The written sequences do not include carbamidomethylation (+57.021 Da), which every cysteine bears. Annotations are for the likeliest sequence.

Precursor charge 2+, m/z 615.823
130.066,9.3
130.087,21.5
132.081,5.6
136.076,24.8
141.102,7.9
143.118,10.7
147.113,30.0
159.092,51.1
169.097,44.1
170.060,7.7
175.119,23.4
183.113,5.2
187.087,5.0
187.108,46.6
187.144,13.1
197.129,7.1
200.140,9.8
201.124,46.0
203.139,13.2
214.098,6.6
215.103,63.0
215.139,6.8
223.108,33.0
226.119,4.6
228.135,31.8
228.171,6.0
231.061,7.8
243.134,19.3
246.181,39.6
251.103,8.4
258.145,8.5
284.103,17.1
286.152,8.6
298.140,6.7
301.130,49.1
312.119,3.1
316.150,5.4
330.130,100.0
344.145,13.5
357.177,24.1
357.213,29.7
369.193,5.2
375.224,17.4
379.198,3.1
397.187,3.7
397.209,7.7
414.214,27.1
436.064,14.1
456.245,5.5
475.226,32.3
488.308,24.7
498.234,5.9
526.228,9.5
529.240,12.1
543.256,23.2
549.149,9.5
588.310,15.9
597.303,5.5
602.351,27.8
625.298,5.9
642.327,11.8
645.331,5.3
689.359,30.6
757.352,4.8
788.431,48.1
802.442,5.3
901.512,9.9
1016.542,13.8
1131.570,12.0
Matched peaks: 147.113 y1 | 246.181 y2 | 375.224 y3 | 488.308 y4 | 602.351 y5 | 788.431 y6 | 901.512 y7 | 1016.542 y8 | 1131.570 y9 | 215.103 b2 | 330.130 b3 | 130.087 y1-NH3 | 228.171 y2-H2O | 357.213 y3-H2O | 312.119 b3-H2O | 187.108 a2 | 200.140 int NL-CO | 215.139 int LE-CO | 228.135 int NL | 231.061 int DD | 243.134 int LE | 301.130 int WN | 344.145 int DDI | 357.177 int NLE | 414.214 int IWN | 456.245 int NLEV | 529.240 int DIWN | 543.256 int WNLE | 159.092 imm. W
Top candidate: VDDIWNLEVK (high)
Modified residues: none; Chemical formula: C56H87N13O18; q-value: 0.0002; Protein's organism: Equus caballus; Neutral mass: 1229.631 Da

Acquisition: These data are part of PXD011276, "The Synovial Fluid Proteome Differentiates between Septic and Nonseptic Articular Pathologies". The sample under study is from Equus caballus. Sample conditions: material: synovial fluid; health: osteochondrosis; extract: ProteoMiner low-abundance protein enrichment, on-bead tryptic digest. The peptides result from digestion with trypsin. Analysis was carried out on Q Exactive.